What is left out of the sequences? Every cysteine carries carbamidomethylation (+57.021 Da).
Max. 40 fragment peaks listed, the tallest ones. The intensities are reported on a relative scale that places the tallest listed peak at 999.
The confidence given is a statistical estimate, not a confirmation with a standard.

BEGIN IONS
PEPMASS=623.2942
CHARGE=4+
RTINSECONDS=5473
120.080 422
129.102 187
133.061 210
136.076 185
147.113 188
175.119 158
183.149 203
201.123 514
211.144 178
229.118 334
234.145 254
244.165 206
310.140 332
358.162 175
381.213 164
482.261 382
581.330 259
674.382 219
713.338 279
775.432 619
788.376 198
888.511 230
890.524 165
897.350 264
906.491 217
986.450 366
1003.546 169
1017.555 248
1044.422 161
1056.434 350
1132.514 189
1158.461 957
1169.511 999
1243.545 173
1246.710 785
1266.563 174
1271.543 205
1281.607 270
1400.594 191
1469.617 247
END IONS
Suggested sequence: FWCHEHFNLESPPDIVTFSK (high, 99%)
Theoretical neutral mass: 2489.1474 Da
Precursor error: +0.1 ppm
Residues whose order the peaks leave open: F1-H6, P13-I15
Ion assignments:
1158.461 b8
120.080 immonium F
482.261 y4
310.140 int. PPD
897.350 b6
581.330 y5
234.145 y2
1469.617 b11-H2O
906.491 y8
1271.543 b9
1400.594 b10
147.113 y1
129.102 y1-H2O
1243.545 a9
1003.546 y9
381.213 y3
1044.422 b7

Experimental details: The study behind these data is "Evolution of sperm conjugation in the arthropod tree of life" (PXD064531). Sample details: organism: Cuerna striata; material: spermatostyles (pooled from several males); extract: SDS-PAGE gel slice, in-gel tryptic digest; fraction: gel slice 3. Digestion of the proteins employed trypsin. The spectra were recorded on Orbitrap Fusion Lumos.